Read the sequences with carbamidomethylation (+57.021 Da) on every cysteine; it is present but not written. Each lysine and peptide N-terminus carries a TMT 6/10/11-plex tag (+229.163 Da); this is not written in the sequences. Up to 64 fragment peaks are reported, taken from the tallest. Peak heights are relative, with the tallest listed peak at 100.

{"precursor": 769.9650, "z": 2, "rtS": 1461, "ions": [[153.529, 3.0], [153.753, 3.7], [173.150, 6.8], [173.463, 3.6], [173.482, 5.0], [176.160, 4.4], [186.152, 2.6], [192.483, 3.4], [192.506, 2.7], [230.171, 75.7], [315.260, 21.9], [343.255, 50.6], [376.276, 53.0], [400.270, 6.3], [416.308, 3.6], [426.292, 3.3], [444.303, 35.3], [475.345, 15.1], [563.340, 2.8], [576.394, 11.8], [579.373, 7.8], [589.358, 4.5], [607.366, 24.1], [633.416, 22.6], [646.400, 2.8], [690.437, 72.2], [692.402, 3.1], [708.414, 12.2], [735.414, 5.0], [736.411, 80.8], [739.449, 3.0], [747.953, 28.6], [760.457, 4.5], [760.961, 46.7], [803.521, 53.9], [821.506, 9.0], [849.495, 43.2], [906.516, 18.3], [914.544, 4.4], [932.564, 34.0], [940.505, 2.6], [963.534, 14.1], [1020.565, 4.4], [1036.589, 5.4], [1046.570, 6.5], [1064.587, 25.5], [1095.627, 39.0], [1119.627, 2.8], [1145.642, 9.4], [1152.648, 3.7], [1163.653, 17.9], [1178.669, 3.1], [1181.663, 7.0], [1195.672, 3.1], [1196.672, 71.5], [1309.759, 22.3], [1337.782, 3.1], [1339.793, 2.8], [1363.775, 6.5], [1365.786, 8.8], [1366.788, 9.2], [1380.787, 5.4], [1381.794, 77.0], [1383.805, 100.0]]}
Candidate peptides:
1. LTYELGGTVK (99%)
Mods: only the fixed ones
Theoretical neutral mass: 1537.9121 Da
Intensity explained: 71%
Bond coverage: 9 of 9
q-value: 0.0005
Annotated peaks: {"tag ion": 230.171, "a1": 315.260, "b1": 343.255, "y1": 376.276, "a2": 416.308, "b2-H2O": 426.292, "b2": 444.303, "y2": 475.345, "y3": 576.394, "a3": 579.373, "b3-H2O": 589.358, "b3": 607.366, "y4": 633.416, "y5": 690.437, "a4": 708.414, "b4": 736.411, "precursor-H2O^2": 760.961, "y6": 803.521, "b5": 849.495, "b6": 906.516, "y7-H2O": 914.544, "y7": 932.564, "b7": 963.534, "a8": 1036.589, "b8-H2O": 1046.570, "b8": 1064.587, "y8": 1095.627, "b9-H2O": 1145.642, "b9": 1163.653, "y9-H2O": 1178.669, "y9": 1196.672}

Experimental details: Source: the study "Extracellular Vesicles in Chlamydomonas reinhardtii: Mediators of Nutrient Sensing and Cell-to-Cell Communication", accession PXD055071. The sample analysed here came from Chlamydomonas reinhardtii. Recorded for this sample: material: extracellular vesicles from culture medium. Digestion of the proteins employed trypsin. Spectra were acquired by HCD fragmentation; the instrument was Orbitrap Fusion.